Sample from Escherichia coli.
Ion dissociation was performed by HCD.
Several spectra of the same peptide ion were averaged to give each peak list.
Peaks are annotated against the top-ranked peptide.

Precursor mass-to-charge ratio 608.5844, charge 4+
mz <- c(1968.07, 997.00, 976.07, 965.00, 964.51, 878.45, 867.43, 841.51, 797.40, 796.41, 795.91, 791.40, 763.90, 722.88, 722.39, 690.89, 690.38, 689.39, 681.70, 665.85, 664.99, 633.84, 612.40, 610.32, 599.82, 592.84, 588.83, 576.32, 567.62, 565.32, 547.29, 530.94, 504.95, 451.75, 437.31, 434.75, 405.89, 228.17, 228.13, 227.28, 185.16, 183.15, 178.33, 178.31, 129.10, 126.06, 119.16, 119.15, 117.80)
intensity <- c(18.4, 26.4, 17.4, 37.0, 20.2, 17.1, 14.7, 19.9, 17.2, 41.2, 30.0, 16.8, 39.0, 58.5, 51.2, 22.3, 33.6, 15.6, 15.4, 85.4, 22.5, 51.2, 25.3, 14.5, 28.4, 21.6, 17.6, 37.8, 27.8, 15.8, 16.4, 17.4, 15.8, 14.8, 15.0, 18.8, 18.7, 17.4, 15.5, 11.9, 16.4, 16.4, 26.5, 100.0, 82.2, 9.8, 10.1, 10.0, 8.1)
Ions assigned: 228.17 is b2, 405.89 is y10^3+, 434.75 is y7^2+, 530.94 is y13^3+, 612.40 is b6, 633.84 is y11-CH4SO^2+, 665.85 is y11^2+, 690.38 is y12-CH4SO^2+, 690.89 is y12-CH4SO^2+ 13C, 722.39 is y12^2+, 722.88 is y12^2+ 13C, 841.51 is b8
Possible identities:
1) KVVITATQM(ox)LDSM(ox)IKNPRPTR 0.90
Intensity explained: 32%; Cleavages seen: 7 of 20; Residues the ladder does not order: K1-V2, V3-A6, T7-Q8, S12-I14, K15-R21